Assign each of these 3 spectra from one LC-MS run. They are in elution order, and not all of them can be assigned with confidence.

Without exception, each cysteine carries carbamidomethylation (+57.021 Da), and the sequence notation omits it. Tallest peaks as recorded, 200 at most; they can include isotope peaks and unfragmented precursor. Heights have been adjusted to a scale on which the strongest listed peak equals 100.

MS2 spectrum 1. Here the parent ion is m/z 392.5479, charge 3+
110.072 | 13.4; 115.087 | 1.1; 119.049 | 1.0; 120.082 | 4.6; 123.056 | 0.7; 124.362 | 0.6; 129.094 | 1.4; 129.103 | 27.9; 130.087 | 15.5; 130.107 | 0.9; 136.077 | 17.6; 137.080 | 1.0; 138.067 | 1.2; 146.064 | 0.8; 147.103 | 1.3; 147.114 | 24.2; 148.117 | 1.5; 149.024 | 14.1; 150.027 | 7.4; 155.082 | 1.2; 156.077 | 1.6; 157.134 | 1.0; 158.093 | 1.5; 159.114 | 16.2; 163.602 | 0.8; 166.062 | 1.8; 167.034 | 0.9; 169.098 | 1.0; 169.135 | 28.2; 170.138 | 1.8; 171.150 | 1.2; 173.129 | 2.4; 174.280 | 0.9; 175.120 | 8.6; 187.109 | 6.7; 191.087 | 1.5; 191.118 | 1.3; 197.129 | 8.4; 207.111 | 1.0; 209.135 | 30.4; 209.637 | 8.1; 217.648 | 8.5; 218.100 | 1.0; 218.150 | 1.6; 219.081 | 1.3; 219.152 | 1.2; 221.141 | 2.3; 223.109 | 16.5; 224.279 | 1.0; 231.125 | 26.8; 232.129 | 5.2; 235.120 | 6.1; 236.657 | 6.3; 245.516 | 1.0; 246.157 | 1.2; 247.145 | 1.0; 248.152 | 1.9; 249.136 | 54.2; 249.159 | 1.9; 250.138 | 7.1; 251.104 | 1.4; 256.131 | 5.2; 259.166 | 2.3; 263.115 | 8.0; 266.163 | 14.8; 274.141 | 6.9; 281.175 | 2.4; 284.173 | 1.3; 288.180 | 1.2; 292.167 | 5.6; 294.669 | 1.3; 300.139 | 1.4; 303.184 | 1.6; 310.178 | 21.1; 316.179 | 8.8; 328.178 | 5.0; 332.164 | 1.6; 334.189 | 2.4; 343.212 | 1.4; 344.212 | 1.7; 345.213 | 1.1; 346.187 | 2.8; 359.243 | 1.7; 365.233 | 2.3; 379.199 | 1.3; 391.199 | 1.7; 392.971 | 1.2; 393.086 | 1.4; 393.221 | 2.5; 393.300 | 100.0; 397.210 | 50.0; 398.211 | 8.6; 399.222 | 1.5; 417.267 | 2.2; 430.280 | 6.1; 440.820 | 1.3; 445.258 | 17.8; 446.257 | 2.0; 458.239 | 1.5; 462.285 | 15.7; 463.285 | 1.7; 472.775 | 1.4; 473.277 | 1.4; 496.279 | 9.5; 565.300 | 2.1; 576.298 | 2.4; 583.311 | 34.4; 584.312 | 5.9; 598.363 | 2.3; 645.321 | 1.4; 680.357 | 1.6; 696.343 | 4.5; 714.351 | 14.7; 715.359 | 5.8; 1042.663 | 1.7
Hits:
- KHPVMSVSYK, 99%
Molecular formula: C53H86N14O14S
Error: +4.3 ppm
Explained intensity: 60%
Backbone bonds with an ion: 7 of 9
Fragment ions: 147.114: y1, 310.178: y2, 397.210: y3, 496.279: y4, 583.311: y5, 714.351: y6, 266.163: b2, 462.285: b4, 680.357: b6, 129.103: y1-18, 130.087: y1-17, 292.167: y2-18, 379.199: y3-18, 565.300: y5-18, 696.343: y6-18, 248.152: b2-18, 249.136: b2-17, 346.187: b3-17, 445.258: b4-17, 576.298: b5-17, 159.114: internal SV-28, 169.098: internal SV-18, 169.135: internal PV-28, 187.109: internal SV, 191.087: internal MS-28, 197.129: internal PV, 219.081: internal MS, 223.109: internal SY-28, 235.120: internal HP, 251.104: internal SY, 256.131: internal SVS-18, 274.141: internal SVS, 334.189: internal HPV, 110.072: Imm-H, 136.077: Imm-Y, 130.107: y1-18 13C, 137.080: Imm-Y 13C, 148.117: y1 13C, 170.138: internal PV-28 13C, 250.138: b2-17 13C, 398.211: y3 13C, 446.257: b4-17 13C, 463.285: b4 13C, 584.312: y5 13C, 715.359: y6 13C

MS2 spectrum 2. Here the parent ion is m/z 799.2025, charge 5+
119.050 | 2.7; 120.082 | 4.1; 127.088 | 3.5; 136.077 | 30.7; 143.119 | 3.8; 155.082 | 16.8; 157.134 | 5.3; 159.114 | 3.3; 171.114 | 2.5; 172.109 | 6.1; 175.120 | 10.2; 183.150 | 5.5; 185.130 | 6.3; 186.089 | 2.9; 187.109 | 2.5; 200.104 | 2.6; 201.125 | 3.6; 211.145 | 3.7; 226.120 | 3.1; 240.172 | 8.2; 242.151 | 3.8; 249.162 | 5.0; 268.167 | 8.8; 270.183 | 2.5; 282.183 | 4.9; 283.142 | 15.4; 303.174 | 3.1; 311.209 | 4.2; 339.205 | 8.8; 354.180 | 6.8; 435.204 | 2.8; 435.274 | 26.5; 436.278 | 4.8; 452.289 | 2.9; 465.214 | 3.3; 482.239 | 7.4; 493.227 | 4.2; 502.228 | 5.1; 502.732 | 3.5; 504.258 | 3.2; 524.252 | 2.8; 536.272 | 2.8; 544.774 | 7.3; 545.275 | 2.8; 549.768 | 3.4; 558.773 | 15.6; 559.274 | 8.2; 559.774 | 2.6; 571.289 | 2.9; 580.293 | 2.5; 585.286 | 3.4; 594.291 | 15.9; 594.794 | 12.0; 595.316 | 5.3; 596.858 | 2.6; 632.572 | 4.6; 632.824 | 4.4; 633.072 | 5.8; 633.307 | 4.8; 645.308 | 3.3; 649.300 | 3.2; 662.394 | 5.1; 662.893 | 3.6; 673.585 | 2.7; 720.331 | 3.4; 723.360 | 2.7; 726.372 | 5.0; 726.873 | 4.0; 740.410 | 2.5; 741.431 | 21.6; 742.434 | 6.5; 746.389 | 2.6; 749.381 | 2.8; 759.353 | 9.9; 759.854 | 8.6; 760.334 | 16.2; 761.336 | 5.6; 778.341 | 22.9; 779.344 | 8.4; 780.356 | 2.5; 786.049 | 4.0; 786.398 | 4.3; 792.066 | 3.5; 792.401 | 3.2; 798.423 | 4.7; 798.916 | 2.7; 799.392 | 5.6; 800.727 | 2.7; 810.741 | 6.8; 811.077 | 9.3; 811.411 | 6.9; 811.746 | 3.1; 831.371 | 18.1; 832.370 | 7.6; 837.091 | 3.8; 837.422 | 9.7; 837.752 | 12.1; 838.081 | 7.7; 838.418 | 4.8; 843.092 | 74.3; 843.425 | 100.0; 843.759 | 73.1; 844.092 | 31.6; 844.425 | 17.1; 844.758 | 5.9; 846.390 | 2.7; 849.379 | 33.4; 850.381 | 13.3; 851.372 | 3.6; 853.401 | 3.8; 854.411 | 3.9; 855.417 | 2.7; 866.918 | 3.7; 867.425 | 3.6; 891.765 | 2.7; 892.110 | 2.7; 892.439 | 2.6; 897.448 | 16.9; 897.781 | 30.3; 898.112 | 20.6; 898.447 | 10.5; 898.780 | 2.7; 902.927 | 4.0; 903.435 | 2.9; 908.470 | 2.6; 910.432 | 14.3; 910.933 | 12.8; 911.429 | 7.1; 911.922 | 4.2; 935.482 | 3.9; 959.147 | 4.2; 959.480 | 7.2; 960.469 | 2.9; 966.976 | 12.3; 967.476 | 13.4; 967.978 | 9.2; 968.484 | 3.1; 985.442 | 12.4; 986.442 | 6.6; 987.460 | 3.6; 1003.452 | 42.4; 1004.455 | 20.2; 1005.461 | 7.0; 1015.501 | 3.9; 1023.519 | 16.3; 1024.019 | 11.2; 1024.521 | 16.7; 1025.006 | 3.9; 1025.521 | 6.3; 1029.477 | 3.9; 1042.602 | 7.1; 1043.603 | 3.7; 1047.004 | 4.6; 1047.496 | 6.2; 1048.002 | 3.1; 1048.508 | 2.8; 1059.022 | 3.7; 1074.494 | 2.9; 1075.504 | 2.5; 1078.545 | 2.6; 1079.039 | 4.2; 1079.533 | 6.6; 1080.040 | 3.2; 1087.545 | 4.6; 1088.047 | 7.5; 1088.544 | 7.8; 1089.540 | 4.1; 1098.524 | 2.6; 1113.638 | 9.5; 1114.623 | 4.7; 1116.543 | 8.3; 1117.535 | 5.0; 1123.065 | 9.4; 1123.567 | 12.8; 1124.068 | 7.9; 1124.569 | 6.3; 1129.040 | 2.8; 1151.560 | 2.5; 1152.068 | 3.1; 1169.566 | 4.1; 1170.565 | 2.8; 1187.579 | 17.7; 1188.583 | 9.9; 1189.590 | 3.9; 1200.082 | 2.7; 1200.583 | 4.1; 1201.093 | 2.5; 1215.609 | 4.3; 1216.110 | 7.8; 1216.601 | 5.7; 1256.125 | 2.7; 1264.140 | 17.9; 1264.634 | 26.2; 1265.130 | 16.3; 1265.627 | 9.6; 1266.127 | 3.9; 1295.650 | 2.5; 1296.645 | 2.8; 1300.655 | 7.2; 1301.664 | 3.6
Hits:
- EVDRYDAPGIALYPGQAQLLSCKHHYEVIPPLTSPG, 60%
Fragment ions: 778.341: b6, 849.379: b7, 1003.452: b9, 502.228: b9^2+, 1116.543: b10, 558.773: b10^2+, 1187.579: b11, 594.291: b11^2+, 1300.655: b12, 155.082: y2-18, 482.239: b4-18, 645.308: b5-18, 760.334: b6-18, 831.371: b7-18, 985.442: b9-18, 493.227: b9-18^2+, 1098.524: b10-18, 549.768: b10-18^2+, 1169.566: b11-18, 585.286: b11-18^2+, 723.360: b13-18^2+, 201.125: a2, 1088.544: a10, 226.120: internal APG, 242.151: internal GIA, 268.167: internal PGI, 283.142: internal PGQ, 339.205: internal APGI, 354.180: internal PGQA, 435.204: internal DRY, 452.289: internal PGIAL, 136.077: Imm-Y, 502.732: b9^2+ 13C, 559.274: b10^2+ 13C, 559.774: b10^2+ 13C2, 594.794: b11^2+ 13C, 761.336: b6-18 13C, 779.344: b6 13C, 832.370: b7-18 13C, 850.381: b7 13C, 986.442: b9-18 13C, 1004.455: b9 13C, 1005.461: b9 13C2, 1089.540: a10 13C, 1170.565: b11-18 13C, 1188.583: b11 13C, 1189.590: b11 13C2, 1301.664: b12 13C

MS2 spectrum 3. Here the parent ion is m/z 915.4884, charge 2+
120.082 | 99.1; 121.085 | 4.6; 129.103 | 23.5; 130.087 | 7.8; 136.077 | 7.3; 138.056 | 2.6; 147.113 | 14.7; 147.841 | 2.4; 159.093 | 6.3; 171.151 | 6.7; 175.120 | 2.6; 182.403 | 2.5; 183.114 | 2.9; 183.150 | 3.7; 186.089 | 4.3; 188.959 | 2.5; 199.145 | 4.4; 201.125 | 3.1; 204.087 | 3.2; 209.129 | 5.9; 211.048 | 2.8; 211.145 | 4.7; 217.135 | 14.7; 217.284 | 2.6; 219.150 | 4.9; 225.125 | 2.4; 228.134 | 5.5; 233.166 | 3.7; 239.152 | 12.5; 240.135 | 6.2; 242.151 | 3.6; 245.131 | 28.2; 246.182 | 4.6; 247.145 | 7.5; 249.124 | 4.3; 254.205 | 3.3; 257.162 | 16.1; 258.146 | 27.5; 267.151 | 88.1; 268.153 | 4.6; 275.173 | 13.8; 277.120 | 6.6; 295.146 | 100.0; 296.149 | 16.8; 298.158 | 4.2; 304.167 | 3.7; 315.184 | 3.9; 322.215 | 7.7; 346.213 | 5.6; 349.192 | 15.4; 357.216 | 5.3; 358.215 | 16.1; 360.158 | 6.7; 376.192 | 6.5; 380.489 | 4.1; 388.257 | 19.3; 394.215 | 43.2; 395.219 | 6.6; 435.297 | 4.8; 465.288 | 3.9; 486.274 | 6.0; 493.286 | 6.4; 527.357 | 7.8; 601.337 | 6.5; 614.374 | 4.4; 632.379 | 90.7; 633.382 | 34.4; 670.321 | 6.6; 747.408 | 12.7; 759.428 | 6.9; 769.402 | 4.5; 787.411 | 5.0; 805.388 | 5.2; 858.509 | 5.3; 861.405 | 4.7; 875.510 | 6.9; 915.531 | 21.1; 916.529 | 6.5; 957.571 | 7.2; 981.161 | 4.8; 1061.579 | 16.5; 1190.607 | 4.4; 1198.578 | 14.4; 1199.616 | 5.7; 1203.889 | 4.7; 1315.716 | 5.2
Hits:
- FFVVFEWKDPFIQK, 99%
Molecular formula: C94H128N18O20
Error: +3.8 ppm
Explained intensity: 75%
Backbone bonds with an ion: 10 of 13
Fragment ions: 147.113: y1, 275.173: y2, 388.257: y3, 632.379: y5, 747.408: y6, 875.510: y7, 1061.579: y8, 295.146: b2, 394.215: b3, 493.286: b4, 769.402: b6, 129.103: y1-18, 130.087: y1-17, 257.162: y2-18, 258.146: y2-17, 267.151: a2, 465.288: a4, 171.151: internal VV-28, 199.145: internal VV, 217.135: internal PF-28, 219.150: internal FV-28, 242.151: internal IQ, 245.131: internal PF, 247.145: internal FV, 249.124: internal FE-28, 277.120: internal FE, 315.184: internal WK, 346.213: internal FVV, 358.215: internal PFI, 360.158: internal DPF, 486.274: internal PFIQ, 120.082: Imm-F, 159.093: Imm-W, 121.085: Imm-F 13C, 268.153: a2 13C, 296.149: b2 13C, 395.219: b3 13C, 633.382: y5 13C

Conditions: Sample organism: Homo sapiens. Peptides were fragmented with HCD.